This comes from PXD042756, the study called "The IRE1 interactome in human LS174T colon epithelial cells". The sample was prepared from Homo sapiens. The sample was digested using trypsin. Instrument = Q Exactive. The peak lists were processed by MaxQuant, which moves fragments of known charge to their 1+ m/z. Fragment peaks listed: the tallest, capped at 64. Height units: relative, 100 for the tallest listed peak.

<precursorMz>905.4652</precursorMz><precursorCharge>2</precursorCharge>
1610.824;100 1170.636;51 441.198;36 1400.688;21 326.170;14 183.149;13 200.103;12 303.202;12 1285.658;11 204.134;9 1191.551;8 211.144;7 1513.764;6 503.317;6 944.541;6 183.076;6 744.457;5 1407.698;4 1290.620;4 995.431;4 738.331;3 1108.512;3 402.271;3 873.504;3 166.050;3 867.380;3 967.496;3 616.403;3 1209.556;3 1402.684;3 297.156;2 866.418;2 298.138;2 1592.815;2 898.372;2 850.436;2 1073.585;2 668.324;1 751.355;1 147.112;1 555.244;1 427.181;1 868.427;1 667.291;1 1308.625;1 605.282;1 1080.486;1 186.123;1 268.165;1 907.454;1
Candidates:
- AQPLDDPEAEQLTVVGK | 99%
Monoisotopic mass: 1808.9156 Da
Error: +0.1 ppm
Backbone bonds with an ion: 15 of 16
Organism: Homo sapiens
Measured neutral mass: 1808.916 Da
Termini: one end was not made by the enzyme
Order not fixed by the main ion series: A1-Q2
Assignments: y15 = 1610.824 | y11 = 1170.636 | internal PLDD = 441.198 | y13 = 1400.688 | internal PLD = 326.170 | internal PL-CO = 183.149 | b2 = 200.103 | y3 = 303.202 | y12 = 1285.658 | y2 = 204.134 | internal PL = 211.144 | y14 = 1513.764 | y5 = 503.317 | y9 = 944.541 | b2-NH3 = 183.076 | y7 = 744.457 | y4 = 402.271 | y8 = 873.504 | y6 = 616.403 | b3 = 297.156 | internal PEA = 298.138 | y15-H2O = 1592.815 | y10 = 1073.585 | internal PEAEQL = 668.324 | y1 = 147.112 | internal PEAEQ = 555.244 | internal PEAE = 427.181 | internal PLDDPE = 667.291 | y2-H2O = 186.123